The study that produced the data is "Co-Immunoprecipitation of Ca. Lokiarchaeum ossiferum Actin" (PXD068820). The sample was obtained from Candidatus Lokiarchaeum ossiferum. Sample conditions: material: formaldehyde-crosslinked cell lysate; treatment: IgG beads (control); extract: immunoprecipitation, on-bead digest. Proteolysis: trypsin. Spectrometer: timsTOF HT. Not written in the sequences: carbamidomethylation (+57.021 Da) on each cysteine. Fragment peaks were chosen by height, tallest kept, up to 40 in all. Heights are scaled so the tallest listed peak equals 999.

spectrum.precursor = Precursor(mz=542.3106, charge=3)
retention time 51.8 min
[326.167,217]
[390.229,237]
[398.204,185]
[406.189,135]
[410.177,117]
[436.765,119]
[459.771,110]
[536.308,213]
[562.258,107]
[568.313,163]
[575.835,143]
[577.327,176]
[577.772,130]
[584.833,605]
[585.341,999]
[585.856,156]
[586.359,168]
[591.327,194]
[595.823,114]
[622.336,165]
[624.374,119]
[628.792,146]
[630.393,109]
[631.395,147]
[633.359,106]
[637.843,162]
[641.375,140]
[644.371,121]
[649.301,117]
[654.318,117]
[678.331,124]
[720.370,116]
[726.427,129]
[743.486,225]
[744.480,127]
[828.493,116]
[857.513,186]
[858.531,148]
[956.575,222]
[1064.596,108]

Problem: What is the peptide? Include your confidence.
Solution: EITLPDVNIDLVRK - 0.99

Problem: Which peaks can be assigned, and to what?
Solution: b(3)-H2O 326.167, y(9)^2 536.308, y(10)-H2O^2 575.835, y(10)^2 584.833, y(5) 630.393, y(11)^2 641.375, y(7) 857.513, y(8) 956.575

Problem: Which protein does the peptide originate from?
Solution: Trehalose/maltose import ATP-binding protein MalK (NEF87_002474, A0ABY6HUG6), residues 82 to 95.

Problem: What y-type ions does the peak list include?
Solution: y5, y7, y8, y9, y10 and y11.